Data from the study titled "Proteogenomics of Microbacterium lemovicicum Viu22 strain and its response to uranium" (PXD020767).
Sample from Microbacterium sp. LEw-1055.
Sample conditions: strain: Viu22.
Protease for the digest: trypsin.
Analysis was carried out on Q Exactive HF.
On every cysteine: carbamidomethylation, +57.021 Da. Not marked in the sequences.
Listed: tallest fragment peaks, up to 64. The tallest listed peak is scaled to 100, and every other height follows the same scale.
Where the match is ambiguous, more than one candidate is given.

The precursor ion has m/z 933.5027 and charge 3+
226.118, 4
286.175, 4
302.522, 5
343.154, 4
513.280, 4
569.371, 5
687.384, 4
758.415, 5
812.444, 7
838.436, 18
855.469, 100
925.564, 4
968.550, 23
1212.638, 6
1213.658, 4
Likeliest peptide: VALTALQDLATDLYADGVIPASTRPLN - 90%
Modified residues: none
Calculated mass: 2797.4862 Da
Mass error: +0.0 ppm
Matched intensity: 89%
Backbone bonds with an ion: 7 of 26
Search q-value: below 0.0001
Neutral mass: 2797.486 Da
Stretches of unproven order: V1-L6, Q7-D8, L9-D12, L13-V18, S22-N27
Assignments: 286.18 = int. ALT, 513.28 = int. PASTR, 569.37 = b6, 687.38 = y6, 758.42 = y7, 812.44 = b8, 838.44 = y8-NH3, 855.47 = y8, 968.55 = y9, 1212.64 = b12